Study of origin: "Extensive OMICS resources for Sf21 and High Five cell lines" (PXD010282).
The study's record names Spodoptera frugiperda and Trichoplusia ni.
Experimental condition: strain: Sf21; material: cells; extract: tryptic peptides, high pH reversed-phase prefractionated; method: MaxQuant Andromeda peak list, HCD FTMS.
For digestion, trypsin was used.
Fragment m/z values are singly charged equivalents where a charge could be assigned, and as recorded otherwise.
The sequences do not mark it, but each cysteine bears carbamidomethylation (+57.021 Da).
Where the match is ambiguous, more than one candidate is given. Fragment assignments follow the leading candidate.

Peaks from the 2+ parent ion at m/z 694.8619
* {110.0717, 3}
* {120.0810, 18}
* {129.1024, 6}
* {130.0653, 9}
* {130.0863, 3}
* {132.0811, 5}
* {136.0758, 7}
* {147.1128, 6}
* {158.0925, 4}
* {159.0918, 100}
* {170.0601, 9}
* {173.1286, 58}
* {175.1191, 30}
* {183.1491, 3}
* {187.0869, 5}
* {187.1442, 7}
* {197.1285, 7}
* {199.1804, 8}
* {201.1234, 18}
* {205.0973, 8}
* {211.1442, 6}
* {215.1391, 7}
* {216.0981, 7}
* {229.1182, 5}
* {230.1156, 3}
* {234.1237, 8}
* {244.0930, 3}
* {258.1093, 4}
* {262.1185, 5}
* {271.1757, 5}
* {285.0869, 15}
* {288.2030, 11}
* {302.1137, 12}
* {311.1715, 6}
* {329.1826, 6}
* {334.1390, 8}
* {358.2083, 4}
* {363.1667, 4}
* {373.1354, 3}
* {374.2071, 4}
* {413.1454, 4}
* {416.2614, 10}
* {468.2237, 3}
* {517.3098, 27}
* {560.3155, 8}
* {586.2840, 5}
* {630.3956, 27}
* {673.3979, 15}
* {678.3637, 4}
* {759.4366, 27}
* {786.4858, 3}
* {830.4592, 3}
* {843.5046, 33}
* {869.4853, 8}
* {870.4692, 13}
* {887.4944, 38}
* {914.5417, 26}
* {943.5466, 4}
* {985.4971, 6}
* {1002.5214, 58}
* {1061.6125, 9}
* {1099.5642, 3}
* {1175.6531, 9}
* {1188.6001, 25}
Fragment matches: {"y_1 +R": 175.1191, "y_2 +L": 288.2030, "y_3 +Q": 416.2614, "y_4 +T": 517.3098, "y_5 +L": 630.3956, "y_6 +E": 759.4366, "y_7 +Q": 887.4944, "y_8 +D": 1002.5214, "y_9 +W": 1188.6001, "b_2 +SL": 201.1234, "y_1-NH3": 158.0925, "y_2-NH3": 271.1757, "y_7-H2O": 869.4853, "y_7-NH3": 870.4692, "y_8-NH3": 985.4971, "a_2": 173.1286, "internal LT-CO": 187.1442, "internal LT-H2O": 197.1285, "internal LT": 215.1391, "internal DQ-CO": 216.0981, "internal TQ": 230.1156, "internal DQ": 244.0930, "internal QE": 258.1093, "internal WD": 302.1137, "internal DQE": 373.1354, "immonium W": 159.0918}
Putative peptide: SLWDQELTQLR (0.99)
Mods: none
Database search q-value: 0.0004
Order taken from the database: S1-L2